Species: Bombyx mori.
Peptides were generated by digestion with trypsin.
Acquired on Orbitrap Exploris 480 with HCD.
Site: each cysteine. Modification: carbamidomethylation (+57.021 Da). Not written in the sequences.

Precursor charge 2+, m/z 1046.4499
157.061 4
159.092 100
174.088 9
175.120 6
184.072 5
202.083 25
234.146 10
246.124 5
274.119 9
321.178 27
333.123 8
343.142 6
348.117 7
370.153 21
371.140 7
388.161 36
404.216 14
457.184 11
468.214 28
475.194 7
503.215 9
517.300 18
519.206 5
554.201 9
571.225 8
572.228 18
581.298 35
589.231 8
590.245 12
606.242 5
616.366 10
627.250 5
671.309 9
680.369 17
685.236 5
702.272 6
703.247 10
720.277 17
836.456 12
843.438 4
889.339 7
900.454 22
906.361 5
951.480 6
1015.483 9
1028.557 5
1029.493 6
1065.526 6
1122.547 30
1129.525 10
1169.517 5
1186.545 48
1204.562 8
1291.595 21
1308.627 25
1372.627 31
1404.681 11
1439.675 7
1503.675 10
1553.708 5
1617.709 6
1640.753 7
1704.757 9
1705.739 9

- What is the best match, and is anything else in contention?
  NSWSNMWGNDGYVLM(ox)SSK (confidence 0.99)

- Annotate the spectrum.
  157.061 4 ?
159.092 100 imm W
174.088 9 a2
175.120 6 ?
184.072 5 b2-H2O
202.083 25 b2
234.146 10 y2
246.124 5 SW-CO internal
274.119 9 SW internal
321.178 27 y3
333.123 8 SNM internal
343.142 6 ?
348.117 7 ?
370.153 21 b3-H2O
371.140 7 b3-NH3
388.161 36 b3
404.216 14 y4-CH4SO
457.184 11 b4-H2O
468.214 28 y4
475.194 7 b4
503.215 9 ?
517.300 18 y5-CH4SO
519.206 5 WSNM internal
554.201 9 ?
571.225 8 b5-H2O
572.228 18 ?
581.298 35 y5
589.231 8 ?
590.245 12 ?
606.242 5 ?
616.366 10 y6-CH4SO
627.250 5 ?
671.309 9 ?
680.369 17 y6
685.236 5 ?
702.272 6 b6-H2O
703.247 10 b6-NH3
720.277 17 b6
836.456 12 y8-CH4SO
843.438 4 y7
889.339 7 b7-NH3
900.454 22 y8
906.361 5 b7
951.480 6 y9-CH4SO
1015.483 9 y9
1028.557 5 ?
1029.493 6 ?
1065.526 6 y10-CH4SO
1122.547 30 y11-CH4SO
1129.525 10 y10
1169.517 5 y11-NH3
1186.545 48 y11
1204.562 8 ?
1291.595 21 ?
1308.627 25 y12-CH4SO
1372.627 31 y12
1404.681 11 ?
1439.675 7 y13-CH4SO
1503.675 10 y13
1553.708 5 y14-CH4SO
1617.709 6 y14
1640.753 7 y15-CH4SO
1704.757 9 y15
1705.739 9 ?

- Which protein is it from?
  Counting factor associated protein D (A0A8R2HQW9), residues 538 to 555 (other genes whose proteins hold it: 1).

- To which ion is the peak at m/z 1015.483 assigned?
  m/z 1015.483 represents y9, namely the last 9 residues (DGYVLMSSK), charge 1+.

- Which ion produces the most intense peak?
  m/z 159.092 is assigned as imm W, that is, the immonium ion of tryptophan.